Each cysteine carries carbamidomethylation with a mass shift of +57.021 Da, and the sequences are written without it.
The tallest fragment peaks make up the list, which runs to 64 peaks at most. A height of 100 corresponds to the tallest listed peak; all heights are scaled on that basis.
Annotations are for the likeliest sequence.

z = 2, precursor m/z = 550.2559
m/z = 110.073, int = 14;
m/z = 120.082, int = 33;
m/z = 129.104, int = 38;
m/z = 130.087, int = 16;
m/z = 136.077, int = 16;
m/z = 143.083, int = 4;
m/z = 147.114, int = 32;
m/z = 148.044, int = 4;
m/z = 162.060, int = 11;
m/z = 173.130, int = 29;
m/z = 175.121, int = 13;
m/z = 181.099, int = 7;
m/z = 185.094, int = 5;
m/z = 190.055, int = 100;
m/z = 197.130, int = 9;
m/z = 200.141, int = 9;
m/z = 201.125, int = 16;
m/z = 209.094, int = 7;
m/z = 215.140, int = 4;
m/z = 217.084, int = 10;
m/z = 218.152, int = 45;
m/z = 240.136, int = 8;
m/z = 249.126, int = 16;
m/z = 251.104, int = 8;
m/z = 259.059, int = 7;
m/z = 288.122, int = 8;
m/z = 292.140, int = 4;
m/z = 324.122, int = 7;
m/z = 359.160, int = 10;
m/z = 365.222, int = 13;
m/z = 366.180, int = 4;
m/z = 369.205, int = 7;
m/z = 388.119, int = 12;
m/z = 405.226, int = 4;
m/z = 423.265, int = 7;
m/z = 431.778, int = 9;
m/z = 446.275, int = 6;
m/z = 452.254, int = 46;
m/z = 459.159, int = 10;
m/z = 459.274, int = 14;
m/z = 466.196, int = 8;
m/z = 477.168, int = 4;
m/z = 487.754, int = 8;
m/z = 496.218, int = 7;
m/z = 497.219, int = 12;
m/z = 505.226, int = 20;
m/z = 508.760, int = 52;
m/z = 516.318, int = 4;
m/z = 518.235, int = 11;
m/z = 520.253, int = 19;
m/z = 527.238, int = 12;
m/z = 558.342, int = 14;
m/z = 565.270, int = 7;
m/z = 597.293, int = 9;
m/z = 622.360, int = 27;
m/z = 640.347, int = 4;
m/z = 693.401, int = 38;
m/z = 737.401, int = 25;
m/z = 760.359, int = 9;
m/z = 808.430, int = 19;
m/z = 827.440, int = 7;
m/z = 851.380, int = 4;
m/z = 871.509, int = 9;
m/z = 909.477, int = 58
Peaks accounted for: 147.114 = y1+ +K, 218.152 = y2+ +A, 365.222 = y3+ +F, 452.254 = y4+ +S, 622.360 = y6+ +AV, 693.401 = y7+ +A, 808.430 = y8+ +D, 909.477 = y9+ +T, 129.104 = y1-H2O+, 130.087 = y1-NH3+, 200.141 = y2-H2O+, 201.125 = y2-NH3+, 288.122 = internal TDA, 359.160 = internal TDAA, 120.082 = immonium F
Best match: (+43.01)-M(+15.99)TDAAVSFAK
How sure: 90%
PTMs: carbamylation on the N-terminus and oxidation on M1; Elemental formula: C46H74N12O17S; Monoisotopic mass: 1098.5016 Da; Error: -3.9 ppm; Explained intensity: 40%; Bonds covered: 8 of 9; Protein's organism: Homo sapiens; Observed mass: 1098.497 Da; Residues whose order the peaks leave open: A5-V6

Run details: Source organism: Homo sapiens. enzyme=trypsin. Fragmentation used: HCD.